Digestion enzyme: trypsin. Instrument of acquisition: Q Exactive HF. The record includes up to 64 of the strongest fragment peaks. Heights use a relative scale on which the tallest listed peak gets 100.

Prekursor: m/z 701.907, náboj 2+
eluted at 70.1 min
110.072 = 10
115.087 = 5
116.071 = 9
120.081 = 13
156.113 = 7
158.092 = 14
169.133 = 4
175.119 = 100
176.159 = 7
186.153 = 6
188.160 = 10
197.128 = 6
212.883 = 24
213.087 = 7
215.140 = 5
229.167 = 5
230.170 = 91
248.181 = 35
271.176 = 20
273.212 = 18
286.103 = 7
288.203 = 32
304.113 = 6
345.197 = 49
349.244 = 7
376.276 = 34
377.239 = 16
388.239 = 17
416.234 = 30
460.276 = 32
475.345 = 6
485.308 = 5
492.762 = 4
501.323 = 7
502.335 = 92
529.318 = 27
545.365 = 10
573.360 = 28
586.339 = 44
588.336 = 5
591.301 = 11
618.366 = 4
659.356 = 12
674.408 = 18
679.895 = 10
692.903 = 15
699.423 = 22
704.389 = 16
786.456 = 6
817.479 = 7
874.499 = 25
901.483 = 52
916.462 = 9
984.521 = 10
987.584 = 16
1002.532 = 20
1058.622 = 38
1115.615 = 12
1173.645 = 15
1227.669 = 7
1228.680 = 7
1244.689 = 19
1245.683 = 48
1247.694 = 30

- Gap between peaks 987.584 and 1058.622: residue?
  Delta = 71.038; match: alanine (A) (residue mass 71.037).

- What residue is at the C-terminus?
  R (arginine).

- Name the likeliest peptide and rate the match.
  {"[TMT6plex]-DALGISDTLIR": 0.99}

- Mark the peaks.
  - y1, 175.119
- y2, 288.203
- y4, 502.335
- y6, 704.389
- y7, 817.479
- y8, 874.499
- y9, 987.584
- y10, 1058.622
- b1, 345.197
- b2, 416.234
- b3, 529.318
- b4, 586.339
- b5, 699.423
- b6, 786.456
- b7, 901.483
- b8, 1002.532
- b9, 1115.615
- y1-NH3, 158.092
- y2-NH3, 271.176
- y4-NH3, 485.308
- b8-H2O, 984.521
- a2, 388.239
- a3, 501.323
- precursor-H2O^2, 692.903
- int(TL-H2O), 197.128
- int(TL), 215.140
- int(SDT-H2O), 286.103
- int(SDT), 304.113
- whole tag, 230.170

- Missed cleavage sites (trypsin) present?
  None were missed.

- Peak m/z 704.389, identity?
  Ion: y6. m/z: 704.389. Corresponds to the last 6 residues (SDTLIR), charge 1+.

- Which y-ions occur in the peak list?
  y1, y2, y4, y6, y7, y8, y9 and y10.